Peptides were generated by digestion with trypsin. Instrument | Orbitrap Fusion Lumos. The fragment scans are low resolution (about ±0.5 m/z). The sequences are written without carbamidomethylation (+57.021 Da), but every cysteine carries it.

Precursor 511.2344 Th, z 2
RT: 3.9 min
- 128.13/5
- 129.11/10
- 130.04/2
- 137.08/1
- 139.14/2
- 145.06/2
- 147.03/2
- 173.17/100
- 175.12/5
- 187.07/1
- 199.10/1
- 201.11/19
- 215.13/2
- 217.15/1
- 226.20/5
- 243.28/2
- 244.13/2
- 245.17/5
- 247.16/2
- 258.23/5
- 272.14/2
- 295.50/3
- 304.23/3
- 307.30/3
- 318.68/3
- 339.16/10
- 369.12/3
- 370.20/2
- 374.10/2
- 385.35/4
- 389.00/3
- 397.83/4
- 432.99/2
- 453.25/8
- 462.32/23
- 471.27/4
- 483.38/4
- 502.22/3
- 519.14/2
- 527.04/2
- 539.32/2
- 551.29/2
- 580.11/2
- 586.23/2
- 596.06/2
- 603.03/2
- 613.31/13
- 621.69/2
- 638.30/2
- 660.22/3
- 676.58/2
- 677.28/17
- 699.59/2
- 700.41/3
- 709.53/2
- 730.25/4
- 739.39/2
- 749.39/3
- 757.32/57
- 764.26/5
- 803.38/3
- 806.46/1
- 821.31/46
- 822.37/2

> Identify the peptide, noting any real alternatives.
SIGSPM[Oxidation]EER
Assignment confidence: near certain
Lower-ranked matches: none in contention

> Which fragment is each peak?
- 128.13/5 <n/a>
- 129.11/10 <n/a>
- 130.04/2 <n/a>
- 137.08/1 <n/a>
- 139.14/2 <n/a>
- 145.06/2 <n/a>
- 147.03/2 <n/a>
- 173.17/100 <a2>
- 175.12/5 <y1>
- 187.07/1 <n/a>
- 199.10/1 <n/a>
- 201.11/19 <b2>
- 215.13/2 <n/a>
- 217.15/1 <n/a>
- 226.20/5 <n/a>
- 243.28/2 <n/a>
- 244.13/2 <n/a>
- 245.17/5 <n/a>
- 247.16/2 <n/a>
- 258.23/5 <b3>
- 272.14/2 <n/a>
- 295.50/3 <n/a>
- 304.23/3 <y2>
- 307.30/3 <n/a>
- 318.68/3 <n/a>
- 339.16/10 <y5++>
- 369.12/3 <n/a>
- 370.20/2 <n/a>
- 374.10/2 <n/a>
- 385.35/4 <n/a>
- 389.00/3 <n/a>
- 397.83/4 <n/a>
- 432.99/2 <n/a>
- 453.25/8 <n/a>
- 462.32/23 <n/a>
- 471.27/4 <n/a>
- 483.38/4 <n/a>
- 502.22/3 <parent-H2O++>
- 519.14/2 <n/a>
- 527.04/2 <n/a>
- 539.32/2 <n/a>
- 551.29/2 <n/a>
- 580.11/2 <n/a>
- 586.23/2 <n/a>
- 596.06/2 <n/a>
- 603.03/2 <n/a>
- 613.31/13 <n/a>
- 621.69/2 <n/a>
- 638.30/2 <n/a>
- 660.22/3 <y5-NH3>
- 676.58/2 <n/a>
- 677.28/17 <y5>
- 699.59/2 <n/a>
- 700.41/3 <n/a>
- 709.53/2 <n/a>
- 730.25/4 <n/a>
- 739.39/2 <n/a>
- 749.39/3 <n/a>
- 757.32/57 <n/a>
- 764.26/5 <y6>
- 803.38/3 <y7-H2O>
- 806.46/1 <n/a>
- 821.31/46 <y7>
- 822.37/2 <y7 isotope>

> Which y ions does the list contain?
y1, y2, y5, y6 and y7.

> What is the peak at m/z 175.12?
The peak at m/z 175.12 comes from y1, that is, the last residue (R), charge 1+.

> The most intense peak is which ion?
m/z 173.17 corresponds to a2, i.e. the first 2 residues (SI), charge 1+, minus CO.

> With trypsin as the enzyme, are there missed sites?
None present.